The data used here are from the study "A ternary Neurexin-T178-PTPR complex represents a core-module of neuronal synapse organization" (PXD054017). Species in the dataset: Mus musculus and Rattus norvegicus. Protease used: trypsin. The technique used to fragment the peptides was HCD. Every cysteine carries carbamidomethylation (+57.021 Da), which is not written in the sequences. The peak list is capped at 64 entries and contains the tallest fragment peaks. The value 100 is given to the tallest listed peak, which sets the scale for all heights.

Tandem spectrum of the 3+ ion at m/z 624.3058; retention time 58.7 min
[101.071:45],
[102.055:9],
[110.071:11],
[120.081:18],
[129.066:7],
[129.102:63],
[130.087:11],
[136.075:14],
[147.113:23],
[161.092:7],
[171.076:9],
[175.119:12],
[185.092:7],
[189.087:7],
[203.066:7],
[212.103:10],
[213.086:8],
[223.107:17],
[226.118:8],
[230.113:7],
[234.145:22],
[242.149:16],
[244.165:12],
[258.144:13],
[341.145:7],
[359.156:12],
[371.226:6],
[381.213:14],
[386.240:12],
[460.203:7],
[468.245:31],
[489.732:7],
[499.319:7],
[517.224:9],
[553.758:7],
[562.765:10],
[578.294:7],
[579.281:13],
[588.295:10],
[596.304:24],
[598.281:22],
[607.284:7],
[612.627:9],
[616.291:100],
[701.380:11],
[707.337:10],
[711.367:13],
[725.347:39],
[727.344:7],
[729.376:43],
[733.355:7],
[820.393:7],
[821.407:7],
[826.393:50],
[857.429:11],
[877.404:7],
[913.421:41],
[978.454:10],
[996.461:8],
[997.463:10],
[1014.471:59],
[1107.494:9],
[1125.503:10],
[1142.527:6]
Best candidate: DDKTGVIQTSTEQSFSK
How sure: almost certain, 99%
PTMs: none
Elemental formula: C78H127N21O32
Monoisotopic mass: 1869.8956 Da
Error: -0.0 ppm
Explained intensity: 81%
Cleavages seen: 14 of 16
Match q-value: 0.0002
From protein: Microtubule-associated protein 2 (Map2, P20357)
Organism: Mus musculus
Residues the ladder does not order: D1-K3
Fragment annotation: 147.113 (y1 +K); 234.145 (y2 +S); 381.213 (y3 +F); 468.245 (y4 +S); 596.304 (y5 +Q); 725.347 (y6 +E); 826.393 (y7 +T); 913.421 (y8 +S); 1014.471 (y9 +T); 1142.527 (y10 +Q); 359.156 (b3 +DDK); 460.203 (b4 +T); 517.224 (b5 +G); 616.291 (b6 +V); 729.376 (b7 +I); 857.429 (b8 +Q); 129.102 (y1-18); 130.087 (y1-17); 578.294 (y5-18); 579.281 (y5-17); 707.337 (y6-18); 996.461 (y9-18); 1125.503 (y10-17); 562.765 (y10-18^2); 341.145 (b3-18); 171.076 (b3-18^2); 598.281 (b6-18); 711.367 (b7-18); 203.066 (a2); 588.295 (a6); 701.380 (a7); 161.092 (internal TS-28); 189.087 (internal TS); 212.103 (internal QT-18); 230.113 (internal QT); 242.149 (internal IQ); 258.144 (internal TGV); 371.226 (internal TGVI); 386.240 (internal KTGV); 101.071 (imm Q); 102.055 (imm E); 120.081 (imm F)